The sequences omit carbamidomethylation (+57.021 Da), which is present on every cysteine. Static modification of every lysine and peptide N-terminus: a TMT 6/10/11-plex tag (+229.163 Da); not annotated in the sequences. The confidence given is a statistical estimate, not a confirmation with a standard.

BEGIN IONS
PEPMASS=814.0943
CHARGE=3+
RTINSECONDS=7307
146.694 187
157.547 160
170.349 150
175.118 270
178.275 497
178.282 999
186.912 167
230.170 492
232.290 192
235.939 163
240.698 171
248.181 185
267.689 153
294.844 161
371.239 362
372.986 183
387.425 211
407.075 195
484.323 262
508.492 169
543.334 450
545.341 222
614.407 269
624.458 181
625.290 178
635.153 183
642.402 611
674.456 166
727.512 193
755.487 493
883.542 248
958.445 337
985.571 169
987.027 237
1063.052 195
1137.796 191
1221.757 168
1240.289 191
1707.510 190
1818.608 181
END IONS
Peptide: ALEVLQEEDLIDEDDIPVR
Est. probability: 90%
Modifications: only the fixed ones | Formula: C103[13C]4H175N24[15N]O39 | Intensity explained: 37% | Observed mass: 2439.261 Da | Order taken from the database: A1-E3, E7-I11, D12-D15, P17-V18
Assigned peaks: y1 175.118, intact tag 230.170, y3 371.239, y4 484.323, b3 543.334, a4 614.407, b4 642.402, b5 755.487, b6 883.542, y8 958.445

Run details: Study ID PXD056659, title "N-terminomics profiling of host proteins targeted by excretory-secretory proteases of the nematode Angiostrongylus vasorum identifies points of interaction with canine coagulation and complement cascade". The study's record names Canis lupus familiaris and Angiostrongylus vasorum. Conditions of this sample: material: serum; health: healthy; tmt channels: Angiostrongylus vasorum ESP-treated and PBS control, 5 dogs each; extract: post-polymer N-terminal peptides (TAILS). Enzyme used for proteolysis: trypsin. Measured on Orbitrap Fusion Lumos (HCD).